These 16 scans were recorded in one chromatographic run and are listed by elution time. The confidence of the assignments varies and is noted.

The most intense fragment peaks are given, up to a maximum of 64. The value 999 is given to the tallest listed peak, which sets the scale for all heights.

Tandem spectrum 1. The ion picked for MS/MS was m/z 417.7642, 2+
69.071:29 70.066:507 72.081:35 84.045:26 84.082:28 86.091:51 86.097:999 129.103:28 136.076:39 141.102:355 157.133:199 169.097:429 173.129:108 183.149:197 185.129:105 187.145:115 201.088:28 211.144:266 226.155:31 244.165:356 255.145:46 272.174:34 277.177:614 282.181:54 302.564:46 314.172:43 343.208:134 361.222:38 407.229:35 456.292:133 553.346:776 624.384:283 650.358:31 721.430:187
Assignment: IPAPLAPR
Posterior probability: 99%
PTMs: none; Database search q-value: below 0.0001; Precursor neutral mass: 833.514 Da; Order taken from the database: P7-R8
Fragment ions: 272.174: y2, 343.208: y3, 456.292: y4, 553.346: y5, 277.177: y5²⁺, 624.384: y6, 721.430: y7, 361.222: y7²⁺, 211.144: b2, 282.181: b3, 255.145: y2-NH3, 183.149: a2, 141.102: PA-CO internal, 157.133: LA-CO internal, 169.097: PA internal, 185.129: LA internal, 70.066: immonium P, 86.097: immonium L/I

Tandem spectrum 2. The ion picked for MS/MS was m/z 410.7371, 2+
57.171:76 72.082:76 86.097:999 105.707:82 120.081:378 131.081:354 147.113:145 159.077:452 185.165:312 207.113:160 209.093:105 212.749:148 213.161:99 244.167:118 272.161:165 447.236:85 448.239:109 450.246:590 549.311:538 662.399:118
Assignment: SALVGFAR
Posterior probability: 90%
PTMs: none; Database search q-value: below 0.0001; Precursor neutral mass: 819.460 Da; Order taken from the database: S1-A2, G5-R8
Fragment ions: 450.246: y4, 549.311: y5, 662.399: y6, 159.077: b2, 272.161: b3, 131.081: a2, 244.167: a3, 185.165: LV-CO internal, 213.161: LV internal, 72.082: immonium V, 86.097: immonium L/I, 120.081: immonium F

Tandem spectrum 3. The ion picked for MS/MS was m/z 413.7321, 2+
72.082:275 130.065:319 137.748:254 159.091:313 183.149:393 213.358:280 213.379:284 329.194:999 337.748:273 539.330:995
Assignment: WTPLPGR
Posterior probability: 90%
PTMs: none; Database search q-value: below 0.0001; Precursor neutral mass: 825.450 Da; Order taken from the database: W1-T2, P3-L4, P5-R7
Fragment ions: 329.194: y3, 539.330: y5, 159.091: immonium W

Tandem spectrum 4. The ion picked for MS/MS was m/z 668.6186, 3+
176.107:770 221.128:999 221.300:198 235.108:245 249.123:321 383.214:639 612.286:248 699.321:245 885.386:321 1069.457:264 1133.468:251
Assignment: FTFSSDSVTM(+15.99)DASGGDHAR
Posterior probability: 90%
PTMs: oxidation on M10; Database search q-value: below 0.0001; Precursor neutral mass: 2002.834 Da; Order taken from the database: F1-T2, F3-V8, T9-M10, D11-A12, G14-D16, H17-R19
Fragment ions: 383.214: y3, 612.286: y6, 699.321: y7, 885.386: y9, 1133.468: y11, 249.123: b2, 221.128: a2, 235.108: FS internal

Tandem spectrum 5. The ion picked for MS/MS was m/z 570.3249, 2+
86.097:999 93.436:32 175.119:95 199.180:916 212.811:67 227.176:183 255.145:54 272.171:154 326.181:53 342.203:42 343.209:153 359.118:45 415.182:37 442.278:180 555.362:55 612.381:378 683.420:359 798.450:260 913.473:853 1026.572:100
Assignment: LLDDAGLVAPR
Posterior probability: 99%
PTMs: none; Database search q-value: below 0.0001; Precursor neutral mass: 1138.635 Da; Order taken from the database: none
Fragment ions: 175.119: y1, 272.171: y2, 343.209: y3, 442.278: y4, 555.362: y5, 612.381: y6, 683.420: y7, 798.450: y8, 913.473: y9, 227.176: b2, 342.203: b3, 255.145: y2-NH3, 326.181: y3-NH3, 199.180: a2, 359.118: DDAG internal, 415.182: LDDA internal, 86.097: immonium L/I

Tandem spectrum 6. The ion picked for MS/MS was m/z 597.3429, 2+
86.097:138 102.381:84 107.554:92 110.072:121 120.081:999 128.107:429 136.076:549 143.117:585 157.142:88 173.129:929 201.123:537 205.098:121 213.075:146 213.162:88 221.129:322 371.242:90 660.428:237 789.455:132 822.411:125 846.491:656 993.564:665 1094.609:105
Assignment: VTFGETTVLVK
Posterior probability: 90%
PTMs: none; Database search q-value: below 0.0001; Precursor neutral mass: 1192.671 Da; Order taken from the database: G4-E5, T6-K11
Fragment ions: 660.428: y6, 846.491: y8, 993.564: y9, 1094.609: y10, 201.123: b2, 173.129: a2, 205.098: FG internal, 86.097: immonium L/I, 120.081: immonium F

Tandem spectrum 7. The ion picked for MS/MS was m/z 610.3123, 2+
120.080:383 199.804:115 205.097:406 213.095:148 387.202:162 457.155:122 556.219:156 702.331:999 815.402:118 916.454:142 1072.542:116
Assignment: FGVTIPDDEVK
Posterior probability: 99%
PTMs: none; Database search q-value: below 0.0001; Precursor neutral mass: 1218.610 Da; Order taken from the database: P6-K11
Fragment ions: 702.331: y6, 815.402: y7, 916.454: y8, 1072.542: y10, 205.097: b2, 387.202: b4-H2O, 457.155: PDDE internal, 556.219: PDDEV internal, 120.080: immonium F

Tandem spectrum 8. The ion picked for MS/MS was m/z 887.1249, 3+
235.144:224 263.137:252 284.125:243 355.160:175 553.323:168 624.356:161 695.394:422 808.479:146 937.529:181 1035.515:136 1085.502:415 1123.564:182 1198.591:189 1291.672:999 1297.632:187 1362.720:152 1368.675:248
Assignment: VYLGGADHGSQIVAPADAEIAAHIQR
Posterior probability: 90%
PTMs: none; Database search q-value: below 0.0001; Precursor neutral mass: 2658.353 Da; Order taken from the database: V1-Y2, L3-Q11, P15-A16, D17-A18, H23-R26
Fragment ions: 553.323: y4, 624.356: y5, 695.394: y6, 808.479: y7, 937.529: y8, 1123.564: y10, 1291.672: y12, 1362.720: y13, 263.137: b2, 1085.502: b11, 1198.591: b12, 1297.632: b13, 1368.675: b14, 235.144: a2, 284.125: PAD internal, 355.160: APAD internal

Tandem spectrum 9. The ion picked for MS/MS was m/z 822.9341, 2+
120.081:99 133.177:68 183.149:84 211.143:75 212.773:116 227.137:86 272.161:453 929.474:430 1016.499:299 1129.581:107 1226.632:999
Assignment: SAIFPLSPEQETVAR
Posterior probability: 90%
PTMs: none; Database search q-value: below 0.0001; From protein: Peptide-methionine (S)-S-oxide reductase MsrA (msrA, A0ACD4B5A0); Location: 103-117; Precursor neutral mass: 1643.854 Da; Order taken from the database: S1-I3, P8-R15
Fragment ions: 929.474: y8, 1016.499: y9, 1129.581: y10, 1226.632: y11, 272.161: b3, 183.149: PL-CO internal, 211.143: PL internal, 120.081: immonium F

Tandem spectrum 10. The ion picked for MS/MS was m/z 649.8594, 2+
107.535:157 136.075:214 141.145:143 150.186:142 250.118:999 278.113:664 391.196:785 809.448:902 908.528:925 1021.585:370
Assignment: NYIVSIAYVTR
Posterior probability: 90%
PTMs: none; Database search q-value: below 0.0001; Precursor neutral mass: 1297.704 Da; Order taken from the database: N1-Y2, S5-R11
Fragment ions: 809.448: y7, 278.113: b2, 391.196: b3, 250.118: a2, 136.075: immonium Y

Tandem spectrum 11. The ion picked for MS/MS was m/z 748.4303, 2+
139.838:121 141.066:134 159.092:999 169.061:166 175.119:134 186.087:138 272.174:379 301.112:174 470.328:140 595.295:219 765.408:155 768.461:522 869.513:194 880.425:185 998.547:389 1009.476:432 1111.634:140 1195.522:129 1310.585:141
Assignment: VVWLETPSNPLLK
Posterior probability: 90%
PTMs: none; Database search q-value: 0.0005; Precursor neutral mass: 1494.846 Da; Order taken from the database: V1-W3, P7-N9, P10-K13
Fragment ions: 470.328: y4, 768.461: y7, 869.513: y8, 998.547: y9, 1111.634: y10, 159.092: immonium W
Likely interfering peptide: GQDWEDAVAYWR [z=2] - 175.119: y1, 186.087: b2, 301.112: b3, 595.295: y4, 765.408: y6, 880.425: y7, 1009.476: y8, 1310.585: y10

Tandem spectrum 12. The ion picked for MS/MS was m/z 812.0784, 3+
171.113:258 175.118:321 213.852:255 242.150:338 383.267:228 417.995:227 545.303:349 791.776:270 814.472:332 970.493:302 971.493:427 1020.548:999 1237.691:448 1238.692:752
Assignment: AVAVEDATSGAASAAAAGFATVVGVDR
Posterior probability: 60%
Precursor neutral mass: 2433.213 Da
Fragment ions: 175.118: y1, 545.303: y5, 1020.548: y10, 171.113: b2, 242.150: b3

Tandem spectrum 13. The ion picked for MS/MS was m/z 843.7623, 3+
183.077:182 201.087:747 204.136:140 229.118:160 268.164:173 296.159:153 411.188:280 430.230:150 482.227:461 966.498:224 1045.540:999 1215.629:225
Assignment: EAIDAVIDLENMGLPFNRTPEGK
Posterior probability: 60%
Precursor neutral mass: 2528.265 Da
Fragment ions: 204.136: y2, 430.230: y4, 1045.540: y9, 1215.629: y11, 201.087: b2, 183.077: b2-H2O, 296.159: b3-H2O, 411.188: b4-H2O, 482.227: b5-H2O, 229.118: ID internal, 268.164: GLP internal

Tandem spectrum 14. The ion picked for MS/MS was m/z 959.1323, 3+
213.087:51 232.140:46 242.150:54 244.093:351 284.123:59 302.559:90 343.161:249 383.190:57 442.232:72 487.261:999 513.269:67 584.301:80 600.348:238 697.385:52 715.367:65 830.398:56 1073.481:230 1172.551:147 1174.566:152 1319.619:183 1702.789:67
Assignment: DQVVAALQADYPDAVFVDQDDIPGTGR
Posterior probability: 99%
PTMs: none; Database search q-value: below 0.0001; From protein: Bifunctional protein GlmU (glmU, A0AAD3ZY69); Location: 60-86; Precursor neutral mass: 2874.375 Da; Order taken from the database: D1-Q2, Q8-Y11, P12-V15, D18-Q19, P23-T25, G26-R27
Fragment ions: 232.140: y2, 487.261: y5, 600.348: y6, 715.367: y7, 830.398: y8, 1073.481: y10, 1172.551: y11, 1319.619: y12, 244.093: b2, 343.161: b3, 442.232: b4, 513.269: b5, 584.301: b6, 697.385: b7, 1174.566: b11, 213.087: PD internal, 242.150: LQ internal, 284.123: PDA internal, 383.190: PDAV internal

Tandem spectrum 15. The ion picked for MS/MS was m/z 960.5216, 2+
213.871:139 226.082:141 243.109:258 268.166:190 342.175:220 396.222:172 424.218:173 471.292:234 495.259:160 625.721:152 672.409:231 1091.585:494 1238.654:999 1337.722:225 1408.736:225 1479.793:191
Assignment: QNVVAAVFGGFSAGAQGVLK
Posterior probability: 90%
PTMs: none; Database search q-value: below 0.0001; Precursor neutral mass: 1919.029 Da; Order taken from the database: Q1-N2, G9-A13, G14-K20
Fragment ions: 672.409: y7, 1091.585: y12, 1238.654: y13, 1337.722: y14, 1479.793: y16, 243.109: b2, 342.175: b3, 226.082: b2-NH3, 424.218: b4-NH3, 495.259: b5-NH3

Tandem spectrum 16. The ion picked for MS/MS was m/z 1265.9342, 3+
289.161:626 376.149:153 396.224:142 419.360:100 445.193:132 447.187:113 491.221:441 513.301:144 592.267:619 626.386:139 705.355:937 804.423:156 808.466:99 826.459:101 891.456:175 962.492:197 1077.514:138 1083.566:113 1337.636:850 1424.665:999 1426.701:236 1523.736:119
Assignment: ALVSAALAEAEGMITDLDVDGDDVSPYDASVLTSDNR
Posterior probability: 90%
PTMs: none; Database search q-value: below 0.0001; Precursor neutral mass: 3794.781 Da; Order taken from the database: A1-A6, A8-E9, A10-G12, M13-D23, P26-Y27, S34-D35, N36-R37
Fragment ions: 289.161: y2, 491.221: y4, 592.267: y5, 705.355: y6, 804.423: y7, 891.456: y8, 962.492: y9, 1077.514: y10, 1337.636: y12, 1424.665: y13, 1523.736: y14, 513.301: b6, 626.386: b7, 826.459: b9, 1083.566: b12, 808.466: b9-H2O, 376.149: PYD internal, 445.193: TDLD internal, 447.187: PYDA internal

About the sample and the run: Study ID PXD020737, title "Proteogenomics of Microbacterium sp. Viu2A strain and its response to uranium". Organism(s): Microbacterium sp. Recorded for this sample: strain: Viu2A. The peptides result from digestion with trypsin. Acquisition instrument: Q Exactive HF.